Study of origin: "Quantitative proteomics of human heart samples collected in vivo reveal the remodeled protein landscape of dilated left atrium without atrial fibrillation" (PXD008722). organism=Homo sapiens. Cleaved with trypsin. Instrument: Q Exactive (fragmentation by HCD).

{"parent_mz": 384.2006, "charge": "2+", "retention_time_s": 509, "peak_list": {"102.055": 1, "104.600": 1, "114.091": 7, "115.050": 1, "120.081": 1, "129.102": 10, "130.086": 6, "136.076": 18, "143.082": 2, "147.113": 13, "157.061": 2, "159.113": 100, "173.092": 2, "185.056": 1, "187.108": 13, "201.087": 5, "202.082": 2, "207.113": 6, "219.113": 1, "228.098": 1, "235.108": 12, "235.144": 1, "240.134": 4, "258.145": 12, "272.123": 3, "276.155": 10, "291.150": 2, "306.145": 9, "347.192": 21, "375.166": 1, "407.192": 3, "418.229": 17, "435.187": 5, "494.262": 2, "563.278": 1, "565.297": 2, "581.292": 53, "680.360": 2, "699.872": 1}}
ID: SVYAAEK - confident, 99%
Elemental formula: C34H54N8O12; Precursor error: +0.7 ppm; Backbone bonds with an ion: 6 of 6; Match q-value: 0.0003; Measured neutral mass: 766.387 Da; Residues whose order the peaks leave open: none
Ion assignments: 102.055 = imm. E, 129.102 = y1-H2O, 130.086 = y1-NH3, 136.076 = imm. Y, 143.082 = internal AA, 147.113 = y1, 159.113 = a2, 173.092 = internal AE-CO, 187.108 = b2, 201.087 = internal AE, 207.113 = internal YA-CO, 235.108 = internal YA, 258.145 = y2-H2O, 272.123 = internal AAE, 276.155 = y2, 291.150 = y5^2, 306.145 = internal YAA, 347.192 = y3, 418.229 = y4, 435.187 = internal YAAE, 563.278 = y5-H2O, 581.292 = y5, 680.360 = y6